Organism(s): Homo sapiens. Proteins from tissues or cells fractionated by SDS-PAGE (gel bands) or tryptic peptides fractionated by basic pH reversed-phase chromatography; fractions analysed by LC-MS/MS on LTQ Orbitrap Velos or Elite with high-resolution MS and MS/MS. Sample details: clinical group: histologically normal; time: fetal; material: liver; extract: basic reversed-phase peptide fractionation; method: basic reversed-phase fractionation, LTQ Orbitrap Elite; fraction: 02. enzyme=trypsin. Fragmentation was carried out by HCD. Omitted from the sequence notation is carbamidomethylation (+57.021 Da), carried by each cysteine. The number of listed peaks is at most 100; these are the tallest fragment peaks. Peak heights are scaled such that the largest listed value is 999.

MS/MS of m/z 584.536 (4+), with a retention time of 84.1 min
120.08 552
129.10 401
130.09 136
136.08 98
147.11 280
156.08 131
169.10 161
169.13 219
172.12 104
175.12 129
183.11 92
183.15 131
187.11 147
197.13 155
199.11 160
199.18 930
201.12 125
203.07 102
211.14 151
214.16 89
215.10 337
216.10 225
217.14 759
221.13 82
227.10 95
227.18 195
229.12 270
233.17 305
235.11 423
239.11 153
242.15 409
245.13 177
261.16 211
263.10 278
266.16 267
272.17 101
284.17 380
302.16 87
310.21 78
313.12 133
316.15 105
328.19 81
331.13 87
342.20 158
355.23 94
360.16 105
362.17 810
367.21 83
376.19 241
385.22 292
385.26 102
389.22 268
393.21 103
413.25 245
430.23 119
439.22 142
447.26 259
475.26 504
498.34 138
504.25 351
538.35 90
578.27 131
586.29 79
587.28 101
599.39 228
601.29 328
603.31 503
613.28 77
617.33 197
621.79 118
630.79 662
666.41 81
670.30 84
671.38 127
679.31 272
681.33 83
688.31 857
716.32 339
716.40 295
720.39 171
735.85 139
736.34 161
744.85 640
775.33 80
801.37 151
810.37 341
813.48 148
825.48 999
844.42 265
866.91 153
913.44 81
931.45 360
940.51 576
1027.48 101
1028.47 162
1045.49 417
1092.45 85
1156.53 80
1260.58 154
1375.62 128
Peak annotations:
147.11: y1 +K
284.17: y2 +H
385.22: y3 +T
601.29: y5 +SE
716.32: y6 +D
844.42: y7 +K
931.45: y8 +S
1045.49: y9 +N
587.28: y10²⁺ +Q
1260.58: y11 +S
630.79: y11²⁺
1375.62: y12 +D
688.31: y12²⁺
744.85: y13²⁺ +I
810.37: y14²⁺ +M
866.91: y15²⁺ +L
578.27: y15³⁺
215.10: b2 +VD
362.17: b3 +F
475.26: b4 +L
603.31: b5 +Q
716.40: b6 +L
129.10: y1-H2O
130.09: y1-NH3
266.16: y2-H2O
367.21: y3-H2O
913.44: y8-H2O
1027.48: y9-H2O
1028.47: y9-NH3
1156.53: y10-NH3
621.79: y11-H2O²⁺
679.31: y12-H2O²⁺
735.85: y13-H2O²⁺
736.34: y13-NH3²⁺
801.37: y14-H2O²⁺
586.29: b5-NH3
187.11: a2
447.26: a4
201.12: int(ID-CO)
203.07: int(DS)
214.16: int(LQ-CO)
216.10: int(SQ)
217.14: int(LM-CO)
229.12: int(ID)
233.17: int(FL-CO)
235.11: int(DF-CO)
239.11: int(TH)
242.15: int(LQ)
245.13: int(LM)
261.16: int(FL)
263.10: int(DF)
313.12: int(DSQ-H2O)
316.15: int(IDS)
331.13: int(DSQ)
355.23: int(LQL)
360.16: int(MID)
376.19: int(DFL)
389.22: int(FLQ)
504.25: int(DFLQ)
120.08: imm(F)
Best match: VDFLQLMIDSQNSKDSETHK, secure, 99%
Backbone bonds with an ion: 17 of 19; Source protein: Cytochrome P450 3A7 (CYP3A7, P24462); Protein positions: 269-288; Precursor neutral mass: 2334.115 Da; Stretches of unproven order: V1-D2, S16-E17